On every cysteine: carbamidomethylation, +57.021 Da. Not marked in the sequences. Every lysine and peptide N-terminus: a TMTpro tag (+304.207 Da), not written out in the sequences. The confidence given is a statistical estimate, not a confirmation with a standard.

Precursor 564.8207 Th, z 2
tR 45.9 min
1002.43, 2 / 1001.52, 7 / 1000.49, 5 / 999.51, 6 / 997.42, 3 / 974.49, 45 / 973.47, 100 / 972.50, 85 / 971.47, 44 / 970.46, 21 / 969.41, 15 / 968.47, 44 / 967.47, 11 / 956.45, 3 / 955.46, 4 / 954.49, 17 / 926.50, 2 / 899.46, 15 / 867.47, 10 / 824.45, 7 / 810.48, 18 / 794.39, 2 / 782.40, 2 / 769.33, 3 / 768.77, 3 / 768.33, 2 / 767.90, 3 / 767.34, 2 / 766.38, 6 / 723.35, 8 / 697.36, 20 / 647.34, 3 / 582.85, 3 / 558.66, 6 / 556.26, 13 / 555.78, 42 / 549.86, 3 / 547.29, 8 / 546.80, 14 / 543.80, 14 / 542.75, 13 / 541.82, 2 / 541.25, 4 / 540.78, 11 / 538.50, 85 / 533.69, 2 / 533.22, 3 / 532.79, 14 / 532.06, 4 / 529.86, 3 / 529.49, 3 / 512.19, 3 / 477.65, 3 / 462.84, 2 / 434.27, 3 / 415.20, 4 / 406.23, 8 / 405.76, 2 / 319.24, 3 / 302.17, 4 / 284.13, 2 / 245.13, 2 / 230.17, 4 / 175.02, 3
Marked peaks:
175.02 y1 +R
319.24 y3 +GS
723.35 y6 +YQL
406.23 b1 +T
697.36 b3 +YQ
810.48 b4 +L
867.47 b5 +G
954.49 b6 +S
245.13 y2-NH3
302.17 y3-NH3
415.20 y4-NH3
541.25 a2
782.40 a4
926.50 a6
555.78 p-H2O^2+
955.46 b6 M+1
Peptide: TYQLGSR
Estimated probability: 99%
Molecular formula: C43[13C]7H82N12[15N]2O15
Calculated monoisotopic mass: 1127.6260 Da
Share of listed intensity explained: 19%

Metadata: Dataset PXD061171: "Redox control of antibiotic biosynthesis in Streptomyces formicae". Sample origin: Streptomyces formicae. Experimental condition: material: whole-cell biomass; medium: SFM agar; time: 5 days growth. The digestion used trypsin. Mass spectrometer Orbitrap Eclipse, fragmentation CID. Low-resolution MS/MS; allow 0.5 m/z on fragment masses.